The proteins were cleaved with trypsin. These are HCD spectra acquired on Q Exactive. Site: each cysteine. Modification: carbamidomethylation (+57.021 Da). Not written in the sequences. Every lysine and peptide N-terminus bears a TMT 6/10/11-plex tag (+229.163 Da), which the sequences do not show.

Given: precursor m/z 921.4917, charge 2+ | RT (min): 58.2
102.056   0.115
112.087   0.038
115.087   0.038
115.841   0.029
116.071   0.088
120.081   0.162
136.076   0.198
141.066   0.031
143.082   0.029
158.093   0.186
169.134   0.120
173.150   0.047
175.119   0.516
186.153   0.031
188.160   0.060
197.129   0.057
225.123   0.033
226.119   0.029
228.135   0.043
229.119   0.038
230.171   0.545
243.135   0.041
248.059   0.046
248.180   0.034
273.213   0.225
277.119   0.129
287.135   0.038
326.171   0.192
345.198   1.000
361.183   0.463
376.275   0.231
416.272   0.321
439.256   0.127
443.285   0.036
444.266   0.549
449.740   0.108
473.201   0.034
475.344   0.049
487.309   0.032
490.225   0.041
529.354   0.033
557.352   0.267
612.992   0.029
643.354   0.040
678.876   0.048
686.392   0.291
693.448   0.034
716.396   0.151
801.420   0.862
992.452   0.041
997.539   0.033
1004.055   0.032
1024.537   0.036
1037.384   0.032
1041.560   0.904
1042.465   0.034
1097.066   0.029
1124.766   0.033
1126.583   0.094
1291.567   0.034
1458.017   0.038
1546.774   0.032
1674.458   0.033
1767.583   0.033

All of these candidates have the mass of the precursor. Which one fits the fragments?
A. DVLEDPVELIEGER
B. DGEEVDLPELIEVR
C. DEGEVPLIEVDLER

Which one? A, DVLEDPVELIEGER. Matched fragment ions of the b and y series: 12 for A, 2 for B and 2 for C.

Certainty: 0.99
Peak assignments:
175.119: y1 +R
361.183: y3 +GE
490.225: y4 +E
716.396: y6 +LI
1041.560: y9 +PVE
345.198: b1 +D
444.266: b2 +V
557.352: b3 +L
686.392: b4 +E
801.420: b5 +D
997.539: b7 +PV
1126.583: b8 +E
158.093: y1-NH3
287.135: y2-NH3
473.201: y4-NH3
1024.537: y9-NH3
416.272: a2
529.354: a3
169.134: int PV-CO
197.129: int PV
225.123: int LE-H2O
229.119: int VE
243.135: int LE
326.171: int PVE
439.256: int PVEL
102.056: imm E
112.087: imm R-NH3
230.171: intact tag